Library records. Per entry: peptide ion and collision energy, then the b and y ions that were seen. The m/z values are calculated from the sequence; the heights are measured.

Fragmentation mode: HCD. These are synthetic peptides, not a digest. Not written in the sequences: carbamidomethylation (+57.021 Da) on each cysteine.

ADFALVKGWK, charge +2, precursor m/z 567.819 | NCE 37
334.140 (100%) [b3]
390.214 (99%) [y3]
730.461 (83%) [y6]
518.309 (77%) [y4]
617.377 (75%) [y5]
801.498 (72%) [y7]
187.071 (42%) [b2]
147.113 (34%) [y1]
405.177 (31%) [b4]
401.253 (26%) [y7(2+)]
474.787 (25%) [y8(2+)]
333.192 (22%) [y2]
948.567 (17%) [y8]
365.734 (15%) [y6(2+)]
532.300 (9%) [y9(2+)]
1063.594 (4%) [y9]
309.192 (2%) [y5(2+)]
988.525 (1%) [b9]

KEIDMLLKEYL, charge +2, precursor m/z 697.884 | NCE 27
632.336 (100%) [b10(2+)]
843.464 (66%) [b7]
550.805 (51%) [b9(2+)]
295.165 (49%) [y2]
1100.602 (38%) [b9]
971.559 (34%) [b8]
552.303 (34%) [y4]
730.380 (32%) [b6]
486.256 (26%) [b4]
371.229 (24%) [b3]
665.387 (24%) [y5]
1137.622 (23%) [y9]
1266.665 (23%) [y10]
1024.538 (18%) [y8]
909.511 (16%) [y7]
617.296 (16%) [b5]
132.102 (12%) [y1]
778.471 (10%) [y6]
258.145 (10%) [b2]
424.208 (7%) [y3]

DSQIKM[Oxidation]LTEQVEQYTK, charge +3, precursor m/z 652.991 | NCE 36
668.325 (100%) [y5]
767.393 (86%) [y6]
147.113 (84%) [y1]
411.224 (65%) [y3]
248.160 (54%) [y2]
444.209 (41%) [b4]
331.125 (38%) [b3]
719.339 (38%) [b6]
539.282 (37%) [y4]
1024.495 (34%) [y8]
895.452 (28%) [y7]
832.423 (19%) [b7]
203.066 (18%) [b2]
1125.542 (9%) [y9]
572.304 (7%) [b5]
467.239 (6%) [b8(2+)]

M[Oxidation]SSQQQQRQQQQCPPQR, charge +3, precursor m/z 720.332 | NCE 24
497.283 (100%) [y4]
791.387 (53%) [y12(2+)]
235.075 (52%) [b2]
962.961 (48%) [y15(2+)]
831.857 (41%) [b13(2+)]
919.445 (39%) [y14(2+)]
657.314 (36%) [y5]
663.328 (34%) [y10(2+)]
727.357 (33%) [y11(2+)]
855.416 (33%) [y13(2+)]
913.431 (23%) [y7]
785.372 (23%) [y6]
623.783 (20%) [b10(2+)]
578.224 (16%) [b5]
249.145 (14%) [y4(2+)]
1006.477 (14%) [y16(2+)]

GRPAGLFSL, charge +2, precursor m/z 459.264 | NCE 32
552.325 (100%) [b6]
219.134 (85%) [y2]
699.394 (67%) [b7]
132.102 (51%) [y1]
786.426 (22%) [b8]
439.241 (22%) [b5]
214.130 (13%) [b2]
350.200 (7%) [b7(2+)]
393.716 (6%) [b8(2+)]
276.666 (5%) [b6(2+)]
382.220 (3%) [b4]
366.202 (3%) [y3]
704.398 (1%) [y7]

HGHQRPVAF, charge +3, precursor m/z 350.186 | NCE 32
166.086 (100%) [y1]
195.088 (63%) [b2]
406.717 (46%) [b7(2+)]
357.183 (43%) [b6(2+)]
308.657 (42%) [b5(2+)]
442.236 (9%) [b8(2+)]
237.123 (8%) [y2]
166.577 (8%) [b3(2+)]
616.306 (6%) [b5]
332.147 (6%) [b3]
812.427 (3%) [b7]

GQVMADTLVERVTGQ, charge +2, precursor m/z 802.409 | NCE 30
186.087 (100%) [b2]
147.076 (84%) [y1]
285.156 (58%) [b3]
1188.622 (43%) [y11]
1319.662 (40%) [y12]
788.426 (38%) [y7]
1117.585 (36%) [y10]
1002.558 (29%) [y9]
689.358 (26%) [y6]
901.510 (22%) [y8]
560.315 (14%) [y5]
1418.731 (11%) [y13]
305.146 (9%) [y3]
204.098 (7%) [y2]
1299.673 (6%) [b12]
487.233 (6%) [b5]
1457.742 (4%) [b14]
1200.604 (4%) [b11]
416.196 (3%) [b4]

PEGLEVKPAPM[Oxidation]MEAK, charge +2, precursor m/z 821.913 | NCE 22
890.411 (100%) [y8]
753.414 (71%) [b7]
625.319 (50%) [b6]
708.865 (48%) [y13(2+)]
1018.506 (38%) [y9]
526.251 (35%) [b5]
748.860 (24%) [b14(2+)]
1117.574 (20%) [y10]
713.341 (16%) [b13(2+)]
1246.617 (15%) [y11]
722.321 (14%) [y6]
1425.675 (13%) [b13]
397.208 (13%) [b4]
921.504 (12%) [b9]
218.150 (10%) [y2]
773.386 (7%) [y14(2+)]
793.358 (7%) [y7]
680.354 (6%) [y12(2+)]

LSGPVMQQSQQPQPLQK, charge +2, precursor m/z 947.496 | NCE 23
710.420 (100%) [y6]
847.438 (90%) [y15(2+)]
485.308 (84%) [y4]
1184.573 (59%) [b11]
1409.684 (38%) [b13]
1053.569 (34%) [y9]
1309.686 (28%) [y11]
818.927 (26%) [y14(2+)]
1181.627 (22%) [y10]
1440.726 (21%) [y12]
841.424 (20%) [b8]
838.478 (20%) [y7]
585.307 (19%) [b6]
1056.514 (18%) [b10]
454.266 (16%) [b5]
713.365 (16%) [b7]
275.171 (15%) [y2]
890.954 (12%) [y16(2+)]
966.537 (11%) [y8]
147.113 (7%) [y1]
928.456 (3%) [b9]
1619.821 (3%) [b15]
258.145 (3%) [b3]
720.867 (3%) [y12(2+)]

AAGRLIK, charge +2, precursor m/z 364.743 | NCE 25
582.372 (100%) [b6]
586.404 (100%) [y5]
147.113 (65%) [y1]
329.224 (56%) [y6(2+)]
657.441 (50%) [y6]
469.288 (33%) [b5]
143.081 (28%) [b2]
356.204 (13%) [b4]
260.197 (6%) [y2]
235.148 (4%) [b5(2+)]
293.705 (4%) [y5(2+)]

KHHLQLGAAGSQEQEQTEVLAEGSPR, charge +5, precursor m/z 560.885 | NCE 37
616.305 (100%) [y6]
416.225 (92%) [y4]
545.268 (75%) [y5]
729.389 (40%) [y7]
507.286 (27%) [b10(2+)]
443.256 (22%) [b8(2+)]
679.352 (22%) [b13(2+)]
614.831 (21%) [b12(2+)]
478.775 (20%) [b9(2+)]
272.172 (18%) [y2]
550.802 (18%) [b11(2+)]
743.381 (16%) [b14(2+)]
828.457 (14%) [y8]
175.119 (13%) [y1]
957.500 (10%) [y9]
644.363 (10%) [b5]
359.204 (9%) [y3]
956.542 (9%) [b9]
266.161 (9%) [b2]
807.903 (9%) [b15(2+)]
757.447 (9%) [b6]
1058.548 (8%) [y10]
885.505 (8%) [b8]
871.932 (7%) [b16(2+)]
516.304 (7%) [b4]
403.220 (6%) [b3]
1013.564 (6%) [b10]
986.977 (6%) [b18(2+)]
379.227 (5%) [b6(2+)]
407.738 (5%) [b7(2+)]
1100.596 (4%) [b11]
814.468 (3%) [b7]
922.935 (3%) [y17(2+)]
1357.697 (3%) [b13]
453.237 (2%) [b13(3+)]
322.685 (2%) [b5(2+)]
922.456 (2%) [b17(2+)]
367.537 (2%) [b11(3+)]
1228.655 (2%) [b12]
1186.606 (1%) [y11]
365.198 (1%) [y7(2+)]
180.106 (1%) [y3(2+)]
538.938 (1%) [b15(3+)]
495.923 (1%) [b14(3+)]
136.589 (1%) [y2(2+)]
308.656 (1%) [y6(2+)]

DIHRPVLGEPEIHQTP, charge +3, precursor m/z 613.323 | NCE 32
116.071 (100%) [y1]
509.277 (39%) [b9(2+)]
359.703 (30%) [b6(2+)]
229.118 (24%) [b2]
622.325 (20%) [b11(2+)]
217.118 (18%) [y2]
1017.548 (17%) [b9]
522.278 (16%) [b4]
366.177 (14%) [b3]
718.399 (14%) [b6]
747.397 (13%) [b13(2+)]
444.756 (12%) [b8(2+)]
805.426 (12%) [y14(2+)]
416.245 (8%) [b7(2+)]
811.426 (8%) [b14(2+)]
821.415 (7%) [y7]

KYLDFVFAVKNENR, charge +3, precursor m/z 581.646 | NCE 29
807.917 (100%) [y13(2+)]
726.386 (94%) [y12(2+)]
532.247 (68%) [y4]
660.342 (57%) [y5]
669.844 (41%) [y11(2+)]
289.162 (37%) [y2]
612.330 (33%) [y10(2+)]
330.675 (30%) [y5(2+)]
489.262 (30%) [y8(2+)]
977.516 (26%) [y8]
759.411 (25%) [y6]
830.448 (23%) [y7]
380.209 (20%) [y6(2+)]
766.413 (19%) [b6]
292.166 (16%) [b2]
415.728 (15%) [y7(2+)]
984.519 (13%) [b8]
538.796 (12%) [y9(2+)]
667.345 (11%) [b5]
175.119 (10%) [y1]
418.204 (9%) [y3]
520.277 (9%) [b4]
913.482 (9%) [b7]
1083.587 (8%) [b9]
405.250 (7%) [b3]
1076.585 (6%) [y9]
457.245 (6%) [b7(2+)]
727.888 (4%) [b12(2+)]
492.763 (3%) [b8(2+)]
1338.680 (3%) [y11]
383.710 (3%) [b6(2+)]
663.366 (2%) [b11(2+)]
1223.653 (2%) [y10]
266.627 (1%) [y4(2+)]
784.909 (1%) [b13(2+)]
334.176 (1%) [b5(2+)]
606.345 (1%) [b10(2+)]